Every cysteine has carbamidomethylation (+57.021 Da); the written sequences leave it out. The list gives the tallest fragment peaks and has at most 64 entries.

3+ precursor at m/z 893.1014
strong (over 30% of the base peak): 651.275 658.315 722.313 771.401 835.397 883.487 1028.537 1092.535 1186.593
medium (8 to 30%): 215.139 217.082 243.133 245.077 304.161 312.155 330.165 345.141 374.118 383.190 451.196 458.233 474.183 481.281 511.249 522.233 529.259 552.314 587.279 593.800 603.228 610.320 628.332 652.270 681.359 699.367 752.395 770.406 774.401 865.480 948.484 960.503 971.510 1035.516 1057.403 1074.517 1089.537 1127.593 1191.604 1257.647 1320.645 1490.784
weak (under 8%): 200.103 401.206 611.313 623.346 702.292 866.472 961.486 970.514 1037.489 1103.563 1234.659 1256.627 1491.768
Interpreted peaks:
| m/z | ion |
|---|---|
| 304.161 | y2 +ER |
| 451.196 | y3 +M[+15.9949] |
| 522.233 | y4 +A |
| 651.275 | y5 +E |
| 722.313 | y6 +A |
| 835.397 | y7 +I |
| 948.484 | y8 +L |
| 1035.516 | y9 +S |
| 1092.535 | y10 +G |
| 1191.604 | y11 +V |
| 1320.645 | y12 +E |
| 1074.517 | y21++ |
| 217.082 | b2 +ES |
| 330.165 | b3 +I |
| 401.206 | b4 +A |
| 529.259 | b5 +Q |
| 628.332 | b6 +V |
| 699.367 | b7 +A |
| 770.406 | b8 +A |
| 883.487 | b9 +I |
| 970.514 | b10 +S |
| 458.233 | y4-CH4SO |
| 587.279 | y5-CH4SO |
| 658.315 | y6-CH4SO |
| 771.401 | y7-CH4SO |
| 971.510 | y9-CH4SO |
| 1028.537 | y10-CH4SO |
| 312.155 | b3-H2O |
| 383.190 | b4-H2O |
| 511.249 | b5-H2O |
| 610.320 | b6-H2O |
| 681.359 | b7-H2O |
| 752.395 | b8-H2O |
| 865.480 | b9-H2O |
| 866.472 | b9-NH3 |
| 200.103 | int(AQ) |
| 245.077 | int(DE) |
| 345.141 | int(SAAD) |
| 374.118 | int(DEE) |
Best candidate: ESIAQVAAISAADEEVGSLIAEAM[+15.9949]ER as its M+1 isotope
Match probability: 0.45
Close rivals: something else, 0.55
Neutral mass: 2676.282 Da (M+1 peak)

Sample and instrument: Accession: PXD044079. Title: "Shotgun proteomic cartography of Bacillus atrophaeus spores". The biological material was derived from Bacillus atrophaeus ATCC 9372. Experimental condition: strain: ATCC 9372; material: spores; extract: SDS-PAGE single band, trypsin digest. Enzyme used for proteolysis: trypsin. The mass spectrometer used for acquisition was Q Exactive HF.